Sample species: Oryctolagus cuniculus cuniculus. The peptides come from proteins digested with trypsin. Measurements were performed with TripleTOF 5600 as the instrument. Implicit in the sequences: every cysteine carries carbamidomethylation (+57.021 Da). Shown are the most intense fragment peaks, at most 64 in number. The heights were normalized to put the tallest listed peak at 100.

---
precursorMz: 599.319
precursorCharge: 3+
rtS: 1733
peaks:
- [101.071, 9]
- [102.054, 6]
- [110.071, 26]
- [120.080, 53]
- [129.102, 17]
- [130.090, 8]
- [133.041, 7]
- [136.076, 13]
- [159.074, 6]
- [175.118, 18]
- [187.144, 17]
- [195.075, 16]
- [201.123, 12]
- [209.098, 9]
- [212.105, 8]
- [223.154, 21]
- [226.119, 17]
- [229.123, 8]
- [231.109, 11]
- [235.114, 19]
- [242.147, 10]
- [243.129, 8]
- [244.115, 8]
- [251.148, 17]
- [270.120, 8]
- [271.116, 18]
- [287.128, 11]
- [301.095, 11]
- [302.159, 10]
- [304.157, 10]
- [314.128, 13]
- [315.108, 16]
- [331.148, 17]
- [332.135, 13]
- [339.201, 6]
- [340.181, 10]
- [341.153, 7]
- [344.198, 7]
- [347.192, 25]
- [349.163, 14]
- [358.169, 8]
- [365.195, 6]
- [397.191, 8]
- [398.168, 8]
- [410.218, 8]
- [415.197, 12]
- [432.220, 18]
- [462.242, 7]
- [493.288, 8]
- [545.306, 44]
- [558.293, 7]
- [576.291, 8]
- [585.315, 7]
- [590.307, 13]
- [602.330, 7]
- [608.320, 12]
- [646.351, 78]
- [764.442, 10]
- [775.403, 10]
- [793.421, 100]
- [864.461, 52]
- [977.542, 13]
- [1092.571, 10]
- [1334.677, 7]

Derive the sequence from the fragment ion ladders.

The neutral mass of the precursor (m/z 599.319, 3+) is 1794.935 Da.

y ladder (C-terminus first), start = water + proton (19.018):
y1 175.118: +156.100 = R
y2 304.157: +129.039 = E
y3 432.220: +128.063 = Q
y4 545.306: +113.086 = L/I
y5 646.351: +101.045 = T
y6 793.421: +147.070 = F
y7 864.461: +71.040 = A
y8 977.542: +113.081 = L/I
y9 1092.571: +115.029 = D
From the end of the y ladder to the whole peptide (MH+): 703.37 = a stretch of undetermined residues

The b series is read from the N-terminus and starts from a proton (1.007):
b2 212.105: +211.098 = maybe N + P; order not shown
b3 349.163: +137.058 = H
b4 462.242: +113.079 = L/I
b5 576.291: +114.049 = N

Across the two ladders, b 576.291 to the complement of y 1092.571: 128.09 = K

Result: [211.098]HLNKDLAFTLQER, incomplete where a mass is shown. Read L as L or I.

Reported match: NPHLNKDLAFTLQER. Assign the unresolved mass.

NP accounts for the 211.098 gap (calc. 211.096).
Total: 1794.938 Da calculated, 1794.935 Da from the precursor.

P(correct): 99%
Peaks accounted for: 175.12 y1 +R; 304.16 y2 +E; 432.22 y3 +Q; 545.31 y4 +L; 646.35 y5 +T; 793.42 y6 +F; 864.46 y7 +A; 977.54 y8 +L; 1092.57 y9 +D; 212.11 b2 +NP; 349.16 b3 +H; 462.24 b4 +L; 576.29 b5 +N; 415.20 y3-NH3; 775.40 y6-H2O; 602.33 y10-NH3++; 195.08 b2-NH3; 331.15 b3-H2O; 332.14 b3-NH3; 223.15 internal-HL-CO; 251.15 internal-HL; 365.20 internal-HLN; 493.29 internal-HLNK; 101.07 immonium Q; 102.05 immonium E; 110.07 immonium H; 120.08 immonium F